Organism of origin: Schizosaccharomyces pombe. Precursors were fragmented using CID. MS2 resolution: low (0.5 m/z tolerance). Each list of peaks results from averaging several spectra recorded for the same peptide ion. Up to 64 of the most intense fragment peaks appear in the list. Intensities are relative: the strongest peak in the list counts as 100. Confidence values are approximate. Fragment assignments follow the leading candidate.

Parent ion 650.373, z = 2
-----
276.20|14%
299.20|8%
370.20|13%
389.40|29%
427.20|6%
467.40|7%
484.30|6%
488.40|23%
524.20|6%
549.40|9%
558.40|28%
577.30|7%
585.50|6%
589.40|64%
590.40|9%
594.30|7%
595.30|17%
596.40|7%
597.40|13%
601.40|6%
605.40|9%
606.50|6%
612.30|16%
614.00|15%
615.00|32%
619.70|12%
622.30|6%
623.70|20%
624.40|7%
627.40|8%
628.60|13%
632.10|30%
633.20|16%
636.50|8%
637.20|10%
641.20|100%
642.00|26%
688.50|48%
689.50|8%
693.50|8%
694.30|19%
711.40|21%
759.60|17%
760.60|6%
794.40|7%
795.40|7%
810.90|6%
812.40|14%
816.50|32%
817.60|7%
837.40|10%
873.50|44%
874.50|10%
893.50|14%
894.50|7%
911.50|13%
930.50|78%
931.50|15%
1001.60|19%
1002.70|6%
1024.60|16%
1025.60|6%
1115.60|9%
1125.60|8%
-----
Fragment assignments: y2 +TR (276.20), y3 +L (389.40), y4 +V (488.40), y5 +T (589.40), y6 +V (688.50), y7 +A (759.60), y8 +G (816.50), y9 +G (873.50), y10 +G (930.50), y11 +A (1001.60), y12 +N (1115.60), y12(2+) (558.40), y13(2+) +I (615.00), b3 +AIN (299.20), b4 +A (370.20), b5 +G (427.20), b6 +G (484.30), b8 +GA (612.30), b9 +V (711.40), b10 +T (812.40), b11 +V (911.50), b12 +L (1024.60), b13 +T (1125.60), b7-NH3 (524.20), b8-H2O (594.30), b8-NH3 (595.30), b9-NH3 (694.30), b10-H2O (794.40), b11-H2O (893.50), p-H2O(2+) (641.20), y5 M+1 (590.40), b8-NH3 M+1 (596.40), y6 M+1 (689.50), y7 M+1 (760.60), y8 M+1 (817.60), y9 M+1 (874.50), y10 M+1 (931.50), y11 M+1 (1002.70), b12 M+1 (1025.60)
Matches:
#1 AINAGGGAVTVLTR, 99%
PTMs: none; Monoisotopic mass: 1298.7306 Da; Explained intensity: 75%; Cleavages seen: 13 of 13; Protein: 3-hydroxy-3-methylglutaryl-coenzyme A reductase (hmg1, Q10283); Order not fixed by the main ion series: none